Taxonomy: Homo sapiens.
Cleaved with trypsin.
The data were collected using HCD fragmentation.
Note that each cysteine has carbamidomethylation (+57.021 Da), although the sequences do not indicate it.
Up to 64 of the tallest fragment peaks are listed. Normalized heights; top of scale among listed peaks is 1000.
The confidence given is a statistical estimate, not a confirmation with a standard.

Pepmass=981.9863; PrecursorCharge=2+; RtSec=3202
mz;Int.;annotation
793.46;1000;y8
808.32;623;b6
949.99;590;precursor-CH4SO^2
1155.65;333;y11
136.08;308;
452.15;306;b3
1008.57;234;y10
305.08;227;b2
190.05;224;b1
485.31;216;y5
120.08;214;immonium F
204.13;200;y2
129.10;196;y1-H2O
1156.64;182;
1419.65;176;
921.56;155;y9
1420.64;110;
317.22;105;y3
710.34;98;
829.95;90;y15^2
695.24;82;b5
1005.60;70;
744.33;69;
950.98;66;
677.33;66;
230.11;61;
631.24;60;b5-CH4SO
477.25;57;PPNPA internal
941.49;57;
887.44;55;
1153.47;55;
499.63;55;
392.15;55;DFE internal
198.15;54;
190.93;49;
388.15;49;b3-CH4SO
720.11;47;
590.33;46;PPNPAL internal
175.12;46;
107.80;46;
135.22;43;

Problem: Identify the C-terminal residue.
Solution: That is lysine (K).

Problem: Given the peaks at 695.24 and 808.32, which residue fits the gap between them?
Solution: Spacing 113.08 -> leucine or isoleucine (L/I), residue mass 113.08.

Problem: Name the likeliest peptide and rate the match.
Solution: [+42.0106]-M[+15.9949]DFENLFSKPPNPALGK, 99%

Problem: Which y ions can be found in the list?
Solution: y2, y3, y5, y8, y9, y10, y11 and y15.

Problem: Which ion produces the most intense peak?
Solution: You are looking at y8 at m/z 793.46, which corresponds to the last 8 residues (PPNPALGK), charge 1+.